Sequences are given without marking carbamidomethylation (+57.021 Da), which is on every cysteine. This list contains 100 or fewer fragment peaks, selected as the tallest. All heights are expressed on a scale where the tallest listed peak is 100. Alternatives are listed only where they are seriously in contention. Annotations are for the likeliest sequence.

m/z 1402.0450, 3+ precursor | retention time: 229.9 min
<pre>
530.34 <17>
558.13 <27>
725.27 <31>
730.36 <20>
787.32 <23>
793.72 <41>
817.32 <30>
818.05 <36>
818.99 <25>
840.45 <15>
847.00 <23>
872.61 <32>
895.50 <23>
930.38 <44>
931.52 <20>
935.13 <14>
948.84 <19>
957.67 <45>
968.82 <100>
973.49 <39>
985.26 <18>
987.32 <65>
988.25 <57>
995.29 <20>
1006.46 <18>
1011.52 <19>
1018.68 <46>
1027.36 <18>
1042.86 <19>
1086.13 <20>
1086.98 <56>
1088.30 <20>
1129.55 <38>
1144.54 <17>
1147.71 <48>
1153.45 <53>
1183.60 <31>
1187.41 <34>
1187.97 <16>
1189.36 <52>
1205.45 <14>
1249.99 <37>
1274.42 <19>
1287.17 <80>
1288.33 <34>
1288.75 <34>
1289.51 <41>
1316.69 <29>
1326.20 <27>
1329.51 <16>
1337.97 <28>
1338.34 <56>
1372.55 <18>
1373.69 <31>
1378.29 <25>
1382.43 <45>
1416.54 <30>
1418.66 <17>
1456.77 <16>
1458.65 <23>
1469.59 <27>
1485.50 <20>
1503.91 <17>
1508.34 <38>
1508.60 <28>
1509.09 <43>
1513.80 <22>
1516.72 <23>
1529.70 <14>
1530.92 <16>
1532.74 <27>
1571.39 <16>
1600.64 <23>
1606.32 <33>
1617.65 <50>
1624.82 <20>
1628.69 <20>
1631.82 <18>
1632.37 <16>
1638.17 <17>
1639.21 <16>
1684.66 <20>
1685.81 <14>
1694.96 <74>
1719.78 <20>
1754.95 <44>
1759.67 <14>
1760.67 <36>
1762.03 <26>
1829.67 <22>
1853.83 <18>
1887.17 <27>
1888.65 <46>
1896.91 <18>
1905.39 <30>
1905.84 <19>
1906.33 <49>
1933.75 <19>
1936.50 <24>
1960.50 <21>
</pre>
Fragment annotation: 558.13: y4, 730.36: b7, 787.32: b8, 817.32: y6, 930.38: y7, 931.52: y7 isotope, 987.32: y8, 1018.68: b19++, 1088.30: y9, 1187.41: b12, 1187.97: b22++, 1189.36: y10, 1288.75: y11, 1338.34: b26++, 1373.69: b13, 1416.54: y12, 1458.65: b28++, 1508.34: b29++, 1509.09: y27++, 1529.70: y13, 1617.65: b15, 1628.69: b32-H2O++, 1638.17: b32++, 1684.66: y15-NH3, 1685.81: y15-NH3 isotope, 1759.67: b17, 1829.67: y17, 1888.65: b18, 1905.39: b36++, 1933.75: b37++
Interpretation: DFPISGIGGIETWEDAAEFLLLGAATLQVTTGIMQYGYR (confidence 0.90)
Monoisotopic mass: 4203.0874 Da; Mass error: +6.1 ppm; Explained intensity: 31%; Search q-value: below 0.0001; Protein: NAD-dependent dihydropyrimidine dehydrogenase subunit PreA (preA, Q8X643); Protein positions: 253-291

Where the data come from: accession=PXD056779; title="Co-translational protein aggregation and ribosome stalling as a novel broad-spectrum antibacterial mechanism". Source organism: Escherichia coli. Conditions of this sample: material: cells. The protein sample was treated with trypsin for digestion. Instrument for these spectra: LTQ Orbitrap Elite. Fragment tolerance: 0.5 m/z.